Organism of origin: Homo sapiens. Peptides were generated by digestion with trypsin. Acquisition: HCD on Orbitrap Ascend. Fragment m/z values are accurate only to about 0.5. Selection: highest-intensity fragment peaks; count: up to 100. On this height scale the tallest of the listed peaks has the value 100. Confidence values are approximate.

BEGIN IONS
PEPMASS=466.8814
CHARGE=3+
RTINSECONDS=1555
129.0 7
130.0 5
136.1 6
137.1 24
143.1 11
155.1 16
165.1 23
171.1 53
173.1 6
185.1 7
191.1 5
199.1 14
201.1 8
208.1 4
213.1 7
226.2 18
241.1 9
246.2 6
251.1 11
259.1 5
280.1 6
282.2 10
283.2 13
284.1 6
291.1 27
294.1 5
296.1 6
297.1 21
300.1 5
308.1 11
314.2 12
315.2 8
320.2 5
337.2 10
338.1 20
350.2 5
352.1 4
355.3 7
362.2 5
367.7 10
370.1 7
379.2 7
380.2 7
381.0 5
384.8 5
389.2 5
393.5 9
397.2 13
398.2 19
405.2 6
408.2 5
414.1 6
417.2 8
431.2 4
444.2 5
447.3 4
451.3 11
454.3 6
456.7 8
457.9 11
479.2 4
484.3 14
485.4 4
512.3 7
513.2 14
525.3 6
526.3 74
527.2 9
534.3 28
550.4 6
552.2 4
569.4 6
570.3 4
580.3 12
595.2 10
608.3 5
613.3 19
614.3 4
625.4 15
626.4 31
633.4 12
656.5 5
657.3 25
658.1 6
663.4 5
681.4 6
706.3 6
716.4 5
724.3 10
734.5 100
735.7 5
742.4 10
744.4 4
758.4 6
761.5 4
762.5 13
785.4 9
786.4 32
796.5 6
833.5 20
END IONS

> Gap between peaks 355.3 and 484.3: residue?
Taking the difference yields 129.0, in agreement with glutamate (E), residue mass 129.0.

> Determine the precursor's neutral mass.
It comes to 1397.622 Da, via (m/z − 1.00728) × 3.

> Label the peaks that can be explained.
y1 +K[Label:13C(6)15N(2)] 155.1 | y2 +A 226.2 | y3 +E 355.3 | y4 +E 484.3 | y5 +E 613.3 | y6 +E 742.4 | y10^2 626.4 | b2 +FR[Label:13C(6)15N(4)] 314.2 | b4 +PD 526.3 | b5 +M 657.3 | b6 +E 786.4 | y2-18 208.1 | y3-18 337.2 | y3-17 338.1 | y6-18 724.3 | b2-17 297.1 | y4 iso1 485.4 | b4 iso1 527.2 | y5 iso1 614.3 | b5 iso1 658.1

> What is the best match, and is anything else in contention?
FR[Label:13C(6)15N(4)]PDMEEEEAK[Label:13C(6)15N(2)] (secure)

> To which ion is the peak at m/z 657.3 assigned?
The ion b5 accounts for m/z 657.3: the first 5 residues (FRPDM), charge 1+.

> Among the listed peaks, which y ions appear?
y1, y2, y3, y4, y5, y6 and y10.

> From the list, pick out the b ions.
b2, b4, b5 and b6.